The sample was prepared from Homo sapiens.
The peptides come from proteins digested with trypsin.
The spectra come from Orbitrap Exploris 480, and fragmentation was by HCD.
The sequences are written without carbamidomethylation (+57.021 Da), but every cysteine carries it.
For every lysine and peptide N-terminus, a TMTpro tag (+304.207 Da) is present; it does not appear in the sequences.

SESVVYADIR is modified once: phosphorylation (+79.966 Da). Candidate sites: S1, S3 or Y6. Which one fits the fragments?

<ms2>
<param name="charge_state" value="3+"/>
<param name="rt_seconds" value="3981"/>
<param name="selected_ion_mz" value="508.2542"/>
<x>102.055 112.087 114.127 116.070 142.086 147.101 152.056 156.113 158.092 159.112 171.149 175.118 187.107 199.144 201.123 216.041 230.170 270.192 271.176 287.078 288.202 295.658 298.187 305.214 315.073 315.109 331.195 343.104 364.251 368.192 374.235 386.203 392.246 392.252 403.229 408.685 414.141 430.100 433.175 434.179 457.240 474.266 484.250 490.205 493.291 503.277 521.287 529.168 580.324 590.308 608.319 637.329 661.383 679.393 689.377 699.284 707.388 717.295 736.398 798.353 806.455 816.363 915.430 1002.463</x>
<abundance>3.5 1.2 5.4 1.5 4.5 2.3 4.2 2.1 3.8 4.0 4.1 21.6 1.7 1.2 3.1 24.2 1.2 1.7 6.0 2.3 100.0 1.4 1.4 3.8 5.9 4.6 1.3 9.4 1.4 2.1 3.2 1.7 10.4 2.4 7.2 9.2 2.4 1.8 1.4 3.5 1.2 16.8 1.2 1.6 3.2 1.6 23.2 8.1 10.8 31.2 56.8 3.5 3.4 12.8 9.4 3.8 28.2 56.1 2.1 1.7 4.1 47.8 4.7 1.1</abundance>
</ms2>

The site turns out to be Y6: SESVVY[+79.9663]ADIR. A fit to b3+ at 608.319, y5+ at 717.295 and y6+ at 816.363 is obtained with Y6 and not with S3. Judged by b3+ at 608.319, y5+ at 717.295 and y6+ at 816.363, the fit is to Y6 and not to S1.

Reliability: 99%
Assigned peaks:
* 288.202 = y2+
* 608.319 = b3+
* 717.295 = y5+
* 816.363 = y6+
* 590.308 = b3-H2O+
* 707.388 = b4+
* 216.041 = Imm-Y(ph)
* 521.287 = b2+
* 175.118 = y1+
* 474.266 = y4+
* 679.393 = a4+
* 580.324 = a3+
* 392.246 = b1+
* 689.377 = b4-H2O+
* 343.104 = VY[+79.9663] internal
* 408.685 = y6++
* 529.168 = VY[+79.9663]AD internal
* 403.229 = y3+
* 271.176 = y2-NH3+
* 315.073 = Y[+79.9663]A internal
* 915.430 = y7+
* 315.109 = VY[+79.9663]-CO internal
* 806.455 = b5+
* 171.149 = VV-CO internal
* 159.112 = SV-CO internal
* 305.214 = intact tag
* 158.092 = y1-NH3+
* 699.284 = y5-H2O+
* 102.055 = Imm-E
* 493.291 = a2+
* 414.141 = VY[+79.9663]A internal
* 287.078 = Y[+79.9663]A-CO internal
* 430.100 = Y[+79.9663]AD internal
* 270.192 = y2-H2O+
* 386.203 = y3-NH3+
* 798.353 = y6-H2O+
* 187.107 = SV internal
* 503.277 = b2-H2O+
* 364.251 = a1+
* 199.144 = VV internal
* 457.240 = y4-NH3+
* 112.087 = Imm-R-NH3
* 1002.463 = y8+